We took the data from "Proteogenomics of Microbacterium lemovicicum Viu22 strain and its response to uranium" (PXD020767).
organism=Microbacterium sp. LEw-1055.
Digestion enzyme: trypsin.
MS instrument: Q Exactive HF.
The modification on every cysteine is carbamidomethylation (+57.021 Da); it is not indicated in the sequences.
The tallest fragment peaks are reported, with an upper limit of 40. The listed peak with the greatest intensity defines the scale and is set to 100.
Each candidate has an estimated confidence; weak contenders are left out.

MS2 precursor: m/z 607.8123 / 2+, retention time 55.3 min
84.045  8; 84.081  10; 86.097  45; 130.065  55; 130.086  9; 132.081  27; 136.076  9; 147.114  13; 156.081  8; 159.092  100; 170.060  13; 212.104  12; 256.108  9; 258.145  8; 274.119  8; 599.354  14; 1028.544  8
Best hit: WSVENPNLQK
Certainty: strong
PTMs: none
Formula: C54H83N15O17
Calculated mass: 1213.6091 Da
Stretches of unproven order: V3-N5, P6-Q9
Peaks accounted for: 84.045 is immonium E-H2O; 84.081 is immonium K-NH3; 86.097 is immonium L/I; 130.086 is y1-NH3; 147.114 is y1; 159.092 is immonium W; 212.104 is internal NP; 256.108 is b2-H2O; 258.145 is y2-NH3; 274.119 is b2; 599.354 is y5; 1028.544 is y9